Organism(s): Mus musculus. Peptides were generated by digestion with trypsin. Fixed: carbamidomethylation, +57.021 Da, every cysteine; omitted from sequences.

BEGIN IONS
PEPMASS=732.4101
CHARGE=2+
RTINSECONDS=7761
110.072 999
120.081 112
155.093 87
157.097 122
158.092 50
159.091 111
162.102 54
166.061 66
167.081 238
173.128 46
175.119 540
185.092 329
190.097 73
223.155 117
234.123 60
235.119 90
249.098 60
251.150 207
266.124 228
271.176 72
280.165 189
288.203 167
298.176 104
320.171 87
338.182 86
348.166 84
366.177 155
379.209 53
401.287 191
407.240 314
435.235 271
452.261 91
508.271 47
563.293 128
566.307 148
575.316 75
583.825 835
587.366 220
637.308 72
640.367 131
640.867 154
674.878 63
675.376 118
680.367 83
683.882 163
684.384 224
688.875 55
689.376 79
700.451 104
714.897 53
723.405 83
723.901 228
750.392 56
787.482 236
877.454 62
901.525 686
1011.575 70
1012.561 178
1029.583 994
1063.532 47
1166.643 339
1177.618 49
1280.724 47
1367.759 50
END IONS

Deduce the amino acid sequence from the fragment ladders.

Precursor m/z = 732.4101, charge = 2+, neutral mass = 1462.806 Da.

For the y series, read from the C-terminus and start from water plus a proton (19.018):
y1 175.119: +156.101 = R
y2 288.203: +113.084 = L/I
y3 401.287: +113.084 = L/I
y4 587.366: +186.079 = W
y5 700.451: +113.085 = L/I
y6 787.482: +87.031 = S
y7 901.525: +114.043 = N
y8 1029.583: +128.058 = Q
y9 1166.643: +137.060 = H
Subtract the last y ion from the whole peptide (MH+): 297.17 = a stretch that the mass alone does not identify

b ladder (N-terminus first), start = proton (1.007):
b2 185.092: +184.085 = a gap that may be P + S (this step gives no order)
b3 298.176: +113.084 = L/I
b4 435.235: +137.059 = H
b5 563.293: +128.058 = Q
b ion 877.454: +314.161 = a gap that may be K + W (this step gives no order)
b ion 1063.532: +186.078 = W
Interval from the last b ion to the full peptide (MH+ less H2O): 382.27 = a stretch that the mass alone does not identify

Combined: [gap 184.085]LHQNSLWLLR. These steps give only the mass of each gap. I and L are not distinguished.

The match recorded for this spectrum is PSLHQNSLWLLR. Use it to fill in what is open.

184.085: PS, 184.085 by calculation
Calculated mass 1462.804 Da; observed 1462.806 Da.

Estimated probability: 99%
Peak labels: 110.07 = Imm-H, 1029.58 = y8, 583.83 = y9++, 901.53 = y7, 175.12 = y1, 1166.64 = y9, 185.09 = b2, 407.24 = a4, 435.24 = b4, 167.08 = b2-H2O, 787.48 = y6, 266.12 = internal-HQ, 723.90 = precursor-NH3++, 684.38 = y11++ iso1, 587.37 = y4, 251.15 = internal-LH, 401.29 = y3, 280.17 = b3-H2O, 1012.56 = y8-NH3, 288.20 = y2, 683.88 = y11++, 640.87 = y10++ iso1, 640.37 = y10++, 563.29 = b5, 157.10 = a2, 675.38 = y11-NH3++, 223.16 = internal-LH-CO, 159.09 = Imm-W, 298.18 = b3, 700.45 = y5, 320.17 = internal-SLH-H2O, 338.18 = internal-SLH, 723.41 = precursor-H2O++, 575.32 = y9-NH3++, 271.18 = y2-NH3, 1011.58 = y8-H2O, 674.88 = y11-H2O++, 877.45 = b8, 379.21 = internal-LHQ, 158.09 = y1-NH3, 1063.53 = b9